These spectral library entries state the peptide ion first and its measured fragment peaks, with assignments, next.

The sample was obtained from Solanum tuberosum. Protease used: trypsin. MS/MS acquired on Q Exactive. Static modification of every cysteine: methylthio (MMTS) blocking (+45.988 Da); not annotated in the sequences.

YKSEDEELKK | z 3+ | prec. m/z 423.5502
peak(129.103, 9999) y1-H2O+
peak(136.077, 5331) Y immonium
peak(102.057, 1606)
peak(147.104, 1597)
peak(189.088, 1482)
peak(275.196, 1200)
peak(761.407, 1033) y6+
peak(130.077, 950)
peak(217.083, 837)
peak(323.021, 652)
peak(388.292, 626) y3+
peak(242.187, 541)
peak(374.120, 537) int. EDE
peak(119.050, 526)
peak(245.078, 442)
peak(517.336, 442) y4+
peak(247.143, 437)
peak(292.165, 436) b2+
peak(171.079, 427)
peak(646.376, 398) y5+
peak(314.687, 395) y5-H2O++
peak(154.051, 356)
peak(977.478, 342) y8+
peak(257.191, 326)
peak(489.245, 313) y8++
peak(332.110, 310) int. SED
peak(499.320, 304) y4-H2O+
peak(623.266, 295) b5+
peak(460.198, 281)
peak(126.056, 263)
peak(628.365, 260) y5-H2O+
peak(890.442, 240) y7+
peak(101.106, 233) K immonium
peak(199.087, 197)
peak(831.371, 196)
peak(250.166, 182) y4-H2O++
peak(110.073, 177)
peak(259.093, 177)
peak(356.118, 173)
peak(305.010, 170)
peak(743.385, 168) y6-H2O+
peak(553.290, 166) y9++
peak(197.136, 155)
peak(241.084, 148)
peak(959.438, 148)
peak(258.163, 142)
peak(849.381, 135)
peak(436.717, 134) y7-H2O++
peak(590.191, 134)
peak(181.080, 127)
peak(244.147, 121)
peak(112.062, 118)
peak(314.102, 118)
peak(442.185, 117)
peak(487.200, 116) int. DEEL
peak(227.070, 109)
peak(571.207, 106)
peak(213.102, 106)
peak(872.416, 105)
peak(718.282, 103)
peak(194.641, 101)
Est. probability: 99%

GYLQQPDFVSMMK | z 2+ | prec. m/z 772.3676
peak(954.442, 9999) y8+
peak(221.093, 9862) b2+
peak(193.098, 9179) a2+
peak(242.150, 7475) int. LQ
peak(496.226, 5903) y4+
peak(129.094, 5771)
peak(136.077, 5537) Y immonium
peak(240.118, 5141)
peak(334.177, 4304) b3+
peak(147.112, 3767) y1+
peak(101.073, 3664)
peak(360.157, 3476) int. PDF
peak(212.107, 3264)
peak(120.082, 3156) F immonium
peak(1065.477, 2815) y9-NH3+
peak(131.117, 2788)
peak(257.126, 2732) int. QQ
peak(213.093, 2717)
peak(185.126, 2614)
peak(938.441, 2553)
peak(278.154, 2539) y2+
peak(742.361, 2368) y6+
peak(157.119, 2359)
peak(353.207, 2174)
peak(130.085, 2134) y1-NH3+
peak(197.129, 2086)
peak(199.115, 2023)
peak(239.114, 1993)
peak(409.196, 1889) y3+
peak(249.093, 1886)
peak(1080.574, 1860)
peak(169.126, 1857)
peak(146.093, 1821)
peak(1248.609, 1712)
peak(595.293, 1601) y5+
peak(349.153, 1481)
peak(175.116, 1442)
peak(459.225, 1426) int. PDFV
peak(104.054, 1378) M immonium
peak(538.248, 1300)
peak(546.257, 1293) int. PDFVS
peak(754.345, 1289)
peak(431.227, 1285)
peak(110.072, 1272)
peak(659.283, 1243)
peak(187.106, 1238) int. VS
peak(171.114, 1237)
peak(298.191, 1236)
peak(370.207, 1185) int. LQQ
peak(443.197, 1183)
peak(219.101, 1171)
peak(225.123, 1158)
peak(200.108, 1147)
peak(311.171, 1134)
peak(289.155, 1099)
peak(471.195, 1097)
peak(351.203, 1096)
peak(1193.525, 1084) y10-NH3+
peak(752.342, 1051)
peak(462.236, 1030) b4+
peak(141.077, 1007)
peak(677.294, 994) int. PDFVSM
peak(267.067, 977)
peak(560.221, 938)
Est. probability: 99%